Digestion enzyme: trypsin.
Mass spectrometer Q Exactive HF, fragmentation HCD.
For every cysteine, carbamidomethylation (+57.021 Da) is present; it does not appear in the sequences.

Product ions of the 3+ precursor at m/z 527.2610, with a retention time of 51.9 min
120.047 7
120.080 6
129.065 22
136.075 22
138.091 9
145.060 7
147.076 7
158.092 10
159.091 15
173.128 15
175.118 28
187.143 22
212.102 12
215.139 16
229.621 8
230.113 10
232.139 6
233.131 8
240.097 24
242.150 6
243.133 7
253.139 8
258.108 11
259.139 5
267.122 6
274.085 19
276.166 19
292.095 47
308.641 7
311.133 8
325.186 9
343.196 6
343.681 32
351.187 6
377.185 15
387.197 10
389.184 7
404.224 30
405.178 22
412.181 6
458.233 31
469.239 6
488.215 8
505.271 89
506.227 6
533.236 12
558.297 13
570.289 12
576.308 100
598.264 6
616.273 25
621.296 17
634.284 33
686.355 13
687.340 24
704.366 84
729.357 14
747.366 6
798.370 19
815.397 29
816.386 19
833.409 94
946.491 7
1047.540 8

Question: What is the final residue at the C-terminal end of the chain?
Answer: It is arginine (R).

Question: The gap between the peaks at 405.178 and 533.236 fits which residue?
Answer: Taking the difference yields 128.058, in agreement with glutamine (Q), residue mass 128.059.

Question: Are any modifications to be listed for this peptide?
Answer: Yes, the peptide bears oxidation on M3.

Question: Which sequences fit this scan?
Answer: GSM(+15.99)IQTIEQATQTR
Posterior probability: 99%
Close rivals: -

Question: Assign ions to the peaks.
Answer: 175.118 -> y1, 276.166 -> y2, 404.224 -> y3, 505.271 -> y4, 253.139 -> y4^2, 576.308 -> y5, 704.366 -> y6, 833.409 -> y7, 946.491 -> y8, 1047.540 -> y9, 145.060 -> b2, 292.095 -> b3, 405.178 -> b4, 533.236 -> b5, 634.284 -> b6, 747.366 -> b7, 158.092 -> y1-NH3, 259.139 -> y2-NH3, 387.197 -> y3-NH3, 558.297 -> y5-H2O, 686.355 -> y6-H2O, 687.340 -> y6-NH3, 343.681 -> y6-H2O^2, 815.397 -> y7-H2O, 816.386 -> y7-NH3, 274.085 -> b3-H2O, 469.239 -> b5-CH4SO, 570.289 -> b6-CH4SO, 616.273 -> b6-H2O, 729.357 -> b7-H2O, 377.185 -> a4, 187.143 -> int(TI-CO), 212.102 -> int(QT-H2O), 215.139 -> int(TI), 230.113 -> int(QT), 240.097 -> int(EQ-H2O), 242.150 -> int(IQ), 243.133 -> int(IE), 258.108 -> int(EQ), 325.186 -> int(IQT-H2O), 343.196 -> int(IQT), 389.184 -> int(M(+15.99)IQ)

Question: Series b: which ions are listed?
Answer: b2, b3, b4, b5, b6 and b7.